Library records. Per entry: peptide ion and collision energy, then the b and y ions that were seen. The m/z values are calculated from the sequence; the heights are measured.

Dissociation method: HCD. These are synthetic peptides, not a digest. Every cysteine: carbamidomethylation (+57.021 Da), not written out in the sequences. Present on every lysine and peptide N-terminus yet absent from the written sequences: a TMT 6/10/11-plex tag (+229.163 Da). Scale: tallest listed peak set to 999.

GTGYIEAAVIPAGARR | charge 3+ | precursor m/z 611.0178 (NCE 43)
175.119 579 y1
230.143 10 y4^2
265.662 20 y5^2
287.192 40 b1
314.188 569 y6^2
331.220 10 y2
370.730 80 y7^2
388.239 50 b2
420.264 10 y8^2
445.261 220 b3
455.783 10 y9^2
459.279 50 y4
491.301 20 y10^2
530.316 70 y5
608.324 999 b4
612.365 10 y12^2
627.369 509 y6
721.408 490 b5
722.407 170 y14^2
740.453 70 y7
839.521 20 y8
850.451 410 b6
910.558 20 y9
921.488 280 b7
981.595 10 y10
992.525 260 b8
1091.593 50 b9

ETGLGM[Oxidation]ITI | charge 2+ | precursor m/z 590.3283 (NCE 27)
132.102 302 y1
233.150 815 y2
346.234 79 y3
460.260 105 b2
493.269 105 y4
630.366 118 b4
687.387 368 b5
834.423 999 b6
947.507 578 b7

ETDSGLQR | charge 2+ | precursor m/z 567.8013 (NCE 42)
175.119 759 y1
303.178 50 y2
359.213 220 b1
460.260 100 b2
473.283 70 y4
560.315 999 y5
575.287 569 b3
662.319 140 b4
675.342 80 y6
719.341 889 b5
776.390 200 y7
832.425 320 b6

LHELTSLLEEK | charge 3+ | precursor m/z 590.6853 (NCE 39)
240.660 146 b2^2
305.182 864 b3^2
343.254 146 b1
361.724 635 b4^2
376.276 572 y1
412.247 291 b5^2
455.763 323 b6^2
480.313 427 b2
505.318 739 y2
512.305 31 b7^2
609.356 541 b3
633.369 42 b9^2
634.361 999 y3
722.440 187 b4
747.445 531 y4
823.488 83 b5
860.529 73 y5
910.520 114 b6
947.561 73 y6
1023.604 31 b7
1048.609 31 y7

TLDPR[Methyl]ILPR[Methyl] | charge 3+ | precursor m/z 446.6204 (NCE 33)
189.135 10 y1
331.218 20 b1
390.266 999 y6^2
399.271 10 y3
444.302 20 b2
512.355 30 y4
559.329 350 b3

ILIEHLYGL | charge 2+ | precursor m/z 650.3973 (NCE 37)
189.123 20 y2
343.254 80 b1
352.187 30 y3
418.266 999 b5^2
456.338 150 b2
474.808 100 b6^2
556.339 20 b7^2
569.422 180 b3
584.850 10 b8^2
698.465 779 b4
835.524 120 b5
948.608 10 b6